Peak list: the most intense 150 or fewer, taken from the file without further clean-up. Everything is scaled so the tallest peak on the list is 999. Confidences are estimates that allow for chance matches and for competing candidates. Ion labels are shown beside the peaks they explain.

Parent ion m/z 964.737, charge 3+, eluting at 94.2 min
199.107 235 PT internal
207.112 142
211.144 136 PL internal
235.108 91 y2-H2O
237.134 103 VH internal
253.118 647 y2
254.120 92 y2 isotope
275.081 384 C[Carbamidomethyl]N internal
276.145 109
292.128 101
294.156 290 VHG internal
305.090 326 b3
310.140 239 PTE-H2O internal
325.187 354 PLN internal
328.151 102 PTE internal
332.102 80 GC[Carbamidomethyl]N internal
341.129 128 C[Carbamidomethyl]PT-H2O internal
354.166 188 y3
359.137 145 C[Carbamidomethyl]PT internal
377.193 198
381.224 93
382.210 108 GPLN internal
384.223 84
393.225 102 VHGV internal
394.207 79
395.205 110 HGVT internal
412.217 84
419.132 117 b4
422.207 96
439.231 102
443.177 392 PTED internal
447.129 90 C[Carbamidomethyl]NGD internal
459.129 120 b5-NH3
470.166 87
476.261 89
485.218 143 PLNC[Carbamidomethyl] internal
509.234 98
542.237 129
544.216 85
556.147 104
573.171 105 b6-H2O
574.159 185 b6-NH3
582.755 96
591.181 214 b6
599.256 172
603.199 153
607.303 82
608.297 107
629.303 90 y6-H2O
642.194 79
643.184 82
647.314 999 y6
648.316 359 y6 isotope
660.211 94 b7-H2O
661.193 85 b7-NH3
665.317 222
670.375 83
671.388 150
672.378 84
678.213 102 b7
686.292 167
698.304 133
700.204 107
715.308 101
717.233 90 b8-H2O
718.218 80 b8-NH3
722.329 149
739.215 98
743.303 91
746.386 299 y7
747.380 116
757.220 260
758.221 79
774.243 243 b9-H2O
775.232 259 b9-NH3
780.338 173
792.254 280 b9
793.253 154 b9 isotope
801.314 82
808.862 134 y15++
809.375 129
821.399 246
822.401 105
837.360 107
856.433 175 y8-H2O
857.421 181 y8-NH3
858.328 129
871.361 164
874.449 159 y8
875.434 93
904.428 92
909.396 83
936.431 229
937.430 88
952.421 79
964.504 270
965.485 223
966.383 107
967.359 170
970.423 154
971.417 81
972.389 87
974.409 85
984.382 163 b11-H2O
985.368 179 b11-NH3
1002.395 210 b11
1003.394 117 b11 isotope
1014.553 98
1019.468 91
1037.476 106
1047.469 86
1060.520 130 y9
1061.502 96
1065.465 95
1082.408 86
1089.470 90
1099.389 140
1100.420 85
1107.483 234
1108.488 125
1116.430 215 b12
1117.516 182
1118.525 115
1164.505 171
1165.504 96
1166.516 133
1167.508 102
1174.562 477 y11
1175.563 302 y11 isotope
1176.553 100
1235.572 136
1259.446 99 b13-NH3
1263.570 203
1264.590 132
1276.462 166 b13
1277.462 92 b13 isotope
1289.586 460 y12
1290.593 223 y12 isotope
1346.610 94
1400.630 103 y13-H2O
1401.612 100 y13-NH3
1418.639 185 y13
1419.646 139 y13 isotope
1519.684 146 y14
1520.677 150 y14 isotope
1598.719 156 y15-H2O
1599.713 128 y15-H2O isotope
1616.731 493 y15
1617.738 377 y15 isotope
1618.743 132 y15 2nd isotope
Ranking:
  SGC[Carbamidomethyl]NGDSGGPLNC[Carbamidomethyl]PTEDGGWQVHGVTSF (99%)
Modified residues: carbamidomethylation on C3 and carbamidomethylation on C13; Calculated monoisotopic mass: 2891.1875 Da; Precursor neutral mass: 2891.189 Da; Residues the ladder does not order: S1-C3, G5-D6, P10-L11, H23-V25, S27-F28

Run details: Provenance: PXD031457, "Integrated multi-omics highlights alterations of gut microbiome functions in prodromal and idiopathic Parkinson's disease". Multi-omics study (metagenomics, metatranscriptomics, metabolomics and metaproteomics) of fecal microbiomes from people with Parkinson's disease, people with idiopathic REM sleep behaviour disorder (a prodrome of Parkinson's disease) and healthy controls. These runs are label-free metaproteomics of stool samples, aimed at functional differences of the gut microbiome between the groups. Sample details: organism: human gut metagenome; material: feces. Proteins were subjected to digestion with trypsin. MS/MS acquired on Q Exactive HF.